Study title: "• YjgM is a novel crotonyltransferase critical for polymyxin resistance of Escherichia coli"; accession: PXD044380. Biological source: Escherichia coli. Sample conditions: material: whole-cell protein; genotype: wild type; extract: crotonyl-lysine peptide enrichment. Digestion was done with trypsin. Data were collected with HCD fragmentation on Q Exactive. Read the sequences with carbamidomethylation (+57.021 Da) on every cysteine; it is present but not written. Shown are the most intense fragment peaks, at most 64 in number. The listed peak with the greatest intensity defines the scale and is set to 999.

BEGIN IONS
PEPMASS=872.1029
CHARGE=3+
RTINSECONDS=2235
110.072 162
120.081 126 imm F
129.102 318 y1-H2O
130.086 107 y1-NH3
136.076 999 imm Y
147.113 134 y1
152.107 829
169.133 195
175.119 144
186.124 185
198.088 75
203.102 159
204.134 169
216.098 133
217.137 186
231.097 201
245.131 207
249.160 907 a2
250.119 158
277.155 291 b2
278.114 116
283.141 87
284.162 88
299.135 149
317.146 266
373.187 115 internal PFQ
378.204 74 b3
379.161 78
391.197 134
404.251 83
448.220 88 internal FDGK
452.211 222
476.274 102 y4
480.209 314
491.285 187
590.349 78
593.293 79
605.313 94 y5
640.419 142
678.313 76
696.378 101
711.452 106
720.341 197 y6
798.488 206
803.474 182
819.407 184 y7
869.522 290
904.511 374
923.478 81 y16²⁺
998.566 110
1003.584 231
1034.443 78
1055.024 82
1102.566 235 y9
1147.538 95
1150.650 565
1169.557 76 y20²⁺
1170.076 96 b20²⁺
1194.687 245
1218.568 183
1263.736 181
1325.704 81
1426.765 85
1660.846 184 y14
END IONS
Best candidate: YLTEFDGKPFQSVSK(cr)VDESLEK (prob. 90%)
Modified residues: crotonylation on K15
Formula: C119H180N26O40
Monoisotopic mass: 2613.2850 Da
Matched intensity: 35%
Bond coverage: 11 of 21
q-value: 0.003
Protein match: Chaperone protein HtpG (htpG, P0A6Z5)
Residues: 471-492
Organism: Escherichia coli
Observed mass: 2613.287 Da
Peptide ends: one end was not made by the enzyme
Residues the ladder does not order: Y1-L2, E4-D6, G7-K8, P9-V13, S14-K15, S19-L20